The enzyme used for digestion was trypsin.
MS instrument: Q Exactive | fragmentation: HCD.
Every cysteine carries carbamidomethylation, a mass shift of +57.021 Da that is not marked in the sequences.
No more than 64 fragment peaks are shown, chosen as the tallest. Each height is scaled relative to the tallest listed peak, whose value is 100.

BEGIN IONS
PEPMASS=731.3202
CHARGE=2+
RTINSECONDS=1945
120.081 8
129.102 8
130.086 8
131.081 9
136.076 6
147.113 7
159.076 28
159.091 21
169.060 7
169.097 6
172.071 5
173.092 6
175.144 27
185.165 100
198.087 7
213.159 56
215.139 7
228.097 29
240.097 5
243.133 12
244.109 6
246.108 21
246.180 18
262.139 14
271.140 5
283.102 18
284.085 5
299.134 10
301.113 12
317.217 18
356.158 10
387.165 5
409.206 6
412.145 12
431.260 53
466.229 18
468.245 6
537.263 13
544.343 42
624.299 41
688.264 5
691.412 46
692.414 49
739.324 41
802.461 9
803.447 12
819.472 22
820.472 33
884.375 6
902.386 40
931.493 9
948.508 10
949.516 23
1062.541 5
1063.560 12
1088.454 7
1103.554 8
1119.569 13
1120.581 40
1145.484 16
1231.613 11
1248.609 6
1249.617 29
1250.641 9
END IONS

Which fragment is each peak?
739.324 (y(7)), 624.299 (y(6)), 902.386 (y(8)), 228.097 (b(3)-H2O), 159.076 (b(2)), 159.091 (Imm-W), 246.108 (b(3)), 466.229 (y(4)), 1145.484 (y(10)), 262.139 (y(2)), 537.263 (y(5)), 356.158 (b(5)-H2O), 299.134 (b(4)-H2O), 131.081 (a(2)), 120.081 (Imm-F), 129.102 (y(1)-H2O), 130.086 (y(1)-NH3), 147.113 (y(1)), 136.076 (Imm-Y), 409.206 (y(3)), 884.375 (y(8)-H2O)

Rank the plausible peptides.
1. TGSAGWYN(+0.98)SAGFDK - 99%

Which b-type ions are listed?
b2 and b3.

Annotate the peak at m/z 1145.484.
The signal at m/z 1145.484 is annotated y(10): the last 10 residues (GWYNSAGFDK), charge 1+.